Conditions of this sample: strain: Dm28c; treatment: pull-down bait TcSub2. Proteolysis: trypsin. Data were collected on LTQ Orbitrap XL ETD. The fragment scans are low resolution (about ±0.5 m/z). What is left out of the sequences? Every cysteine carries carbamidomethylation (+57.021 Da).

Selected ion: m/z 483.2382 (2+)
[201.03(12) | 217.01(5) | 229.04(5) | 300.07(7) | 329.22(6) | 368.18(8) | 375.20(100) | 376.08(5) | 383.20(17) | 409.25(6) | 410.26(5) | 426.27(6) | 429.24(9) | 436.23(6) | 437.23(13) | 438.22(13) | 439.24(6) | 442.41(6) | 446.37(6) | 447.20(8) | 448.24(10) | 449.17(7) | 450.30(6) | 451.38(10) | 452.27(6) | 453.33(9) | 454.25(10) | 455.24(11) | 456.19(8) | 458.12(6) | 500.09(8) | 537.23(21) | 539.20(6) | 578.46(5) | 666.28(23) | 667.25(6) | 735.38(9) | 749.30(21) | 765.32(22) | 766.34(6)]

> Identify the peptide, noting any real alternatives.
AEVEAGYAR - almost certain, 99%

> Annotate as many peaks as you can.
666.28 y_6 | 765.32 y_7 | 537.23 y_5 | 383.20 y_7(2+) | 201.03 b_2 | 429.24 b_4 | 500.09 b_5 | 300.07 b_3 | 766.34 y_7 iso1 | 539.20 b_6-H2O | 409.25 y_3 | 667.25 y_6 iso1 | 229.04 y_2-NH3

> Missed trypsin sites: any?
None.